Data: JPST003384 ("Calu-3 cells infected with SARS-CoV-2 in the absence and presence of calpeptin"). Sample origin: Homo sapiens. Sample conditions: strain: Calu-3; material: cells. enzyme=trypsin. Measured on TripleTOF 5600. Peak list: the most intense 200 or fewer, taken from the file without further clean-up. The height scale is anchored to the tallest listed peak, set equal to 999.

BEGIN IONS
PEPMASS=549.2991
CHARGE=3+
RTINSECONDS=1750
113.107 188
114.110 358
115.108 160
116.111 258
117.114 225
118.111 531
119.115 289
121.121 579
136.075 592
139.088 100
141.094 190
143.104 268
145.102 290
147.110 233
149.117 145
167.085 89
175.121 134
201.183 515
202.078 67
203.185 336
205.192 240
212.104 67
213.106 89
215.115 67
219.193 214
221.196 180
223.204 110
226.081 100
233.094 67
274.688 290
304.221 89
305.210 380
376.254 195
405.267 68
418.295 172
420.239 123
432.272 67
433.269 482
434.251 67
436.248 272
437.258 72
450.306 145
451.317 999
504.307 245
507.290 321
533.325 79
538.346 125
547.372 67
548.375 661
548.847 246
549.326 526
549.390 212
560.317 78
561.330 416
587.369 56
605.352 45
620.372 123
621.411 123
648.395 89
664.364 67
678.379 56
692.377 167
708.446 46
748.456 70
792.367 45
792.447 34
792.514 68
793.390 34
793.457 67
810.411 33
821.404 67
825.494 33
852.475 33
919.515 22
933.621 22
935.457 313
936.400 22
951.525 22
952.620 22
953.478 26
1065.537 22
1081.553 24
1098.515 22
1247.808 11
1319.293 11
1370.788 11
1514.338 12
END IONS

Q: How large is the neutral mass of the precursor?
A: 1644.875 Da, from (m/z − 1.00728) × 3.

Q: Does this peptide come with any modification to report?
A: Yes. To be listed: an iTRAQ 8-plex tag on the N-terminus and an iTRAQ 8-plex tag on K8.

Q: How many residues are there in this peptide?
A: Peptide length = 8 residues.

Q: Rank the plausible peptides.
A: {"(itraq8)-QQMENYPK(itraq8)": "99%"}

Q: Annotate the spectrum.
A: 451.317 = y1+ | 274.688 = y2++ | 433.269 = b1+ | 561.330 = b2+ | 692.377 = b3+ | 821.404 = b4+ | 935.457 = b5+ | 1098.515 = b6+ | 533.325 = a2+ | 664.364 = a3+ | 136.075 = Imm-Y | 305.210 = whole tag | 113.107 = reporter ion | 114.110 = reporter ion | 115.108 = reporter ion | 116.111 = reporter ion | 117.114 = reporter ion | 118.111 = reporter ion | 119.115 = reporter ion | 121.121 = reporter ion

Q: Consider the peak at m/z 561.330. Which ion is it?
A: Peak at m/z 561.330, assigned b2+: the first 2 residues (QQ), charge 1+.

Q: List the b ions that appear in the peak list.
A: b1, b2, b3, b4, b5 and b6.

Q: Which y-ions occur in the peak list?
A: y1 and y2.

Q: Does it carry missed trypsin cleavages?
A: No missed cleavages.